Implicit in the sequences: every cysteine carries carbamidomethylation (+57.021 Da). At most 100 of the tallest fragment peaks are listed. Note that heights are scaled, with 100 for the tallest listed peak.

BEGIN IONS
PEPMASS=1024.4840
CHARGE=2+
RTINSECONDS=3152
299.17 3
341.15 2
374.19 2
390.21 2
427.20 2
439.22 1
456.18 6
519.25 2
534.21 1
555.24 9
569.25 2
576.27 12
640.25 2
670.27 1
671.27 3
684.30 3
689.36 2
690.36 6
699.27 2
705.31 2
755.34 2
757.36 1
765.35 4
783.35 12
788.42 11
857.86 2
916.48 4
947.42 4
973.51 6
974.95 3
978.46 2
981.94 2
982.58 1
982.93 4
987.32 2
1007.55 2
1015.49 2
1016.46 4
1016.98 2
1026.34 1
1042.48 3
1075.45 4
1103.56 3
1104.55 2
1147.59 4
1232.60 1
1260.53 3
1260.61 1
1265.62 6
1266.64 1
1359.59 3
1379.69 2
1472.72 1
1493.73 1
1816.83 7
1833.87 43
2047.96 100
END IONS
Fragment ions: y3 +NTR = 390.21; y4 +E = 519.25; y5 +G = 576.27; y6 +I = 689.36; y7 +V = 788.42; y8 +Q = 916.48; y9 +G = 973.51; y11 +YE = 1265.62; y13 +DI = 1493.73; y16 +PNE = 1833.87; y17(2+) +D = 974.95; b5 = 555.24; b6 +D = 670.27; b7 +I = 783.35; b9 +YE = 1075.45; b11 +GQ = 1260.53; b12 +V = 1359.59; y16-17 = 1816.83; b7-18 = 765.35; p-18(2+) = 1015.49; p = 2047.96; internal-PNE = 341.15
Peptide candidates:
- VDPNEDIYEGQVIGENTR - 99%
PTMs: none
Chemical formula: C86H134N24O34
Calculated mass: 2046.9494 Da
Matched intensity: 75%
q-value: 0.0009
Observed mass: 2046.953 Da
Order not shown by the fragments: P3-E5, Y8-E9, N16-R18

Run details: This sample is of Flavobacterium johnsoniae origin. Recorded for this sample: medium: CYE medium. Digested with trypsin. The instrument was timsTOF Pro.